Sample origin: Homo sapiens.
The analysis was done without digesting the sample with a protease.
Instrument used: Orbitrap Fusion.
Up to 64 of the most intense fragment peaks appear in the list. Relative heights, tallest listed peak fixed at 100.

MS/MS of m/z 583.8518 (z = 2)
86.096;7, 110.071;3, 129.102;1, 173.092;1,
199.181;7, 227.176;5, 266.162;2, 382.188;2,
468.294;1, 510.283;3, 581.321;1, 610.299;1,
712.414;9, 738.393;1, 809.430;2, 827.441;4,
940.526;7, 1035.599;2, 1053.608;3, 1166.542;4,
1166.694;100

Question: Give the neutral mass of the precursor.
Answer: 1165.689 Da, found by subtracting 1.00728 from the m/z and multiplying the difference by 2.

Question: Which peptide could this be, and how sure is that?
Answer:
* ILIDPFHKAI (99%)

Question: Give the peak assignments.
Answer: 86.096: L/I immonium, 110.071: H immonium, 199.181: a2, 227.176: b2, 382.188: int. PFH, 468.294: y4, 510.283: int. PFHK, 581.321: int. PFHKA, 712.414: y6, 809.430: y7-H2O, 827.441: y7, 940.526: y8, 1035.599: b9, 1053.608: y9, 1166.694: parent

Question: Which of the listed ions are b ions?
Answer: b2 and b9.

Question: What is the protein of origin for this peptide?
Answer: Large ribosomal subunit protein eL15 (RPL15, P61313), residues 133 to 142.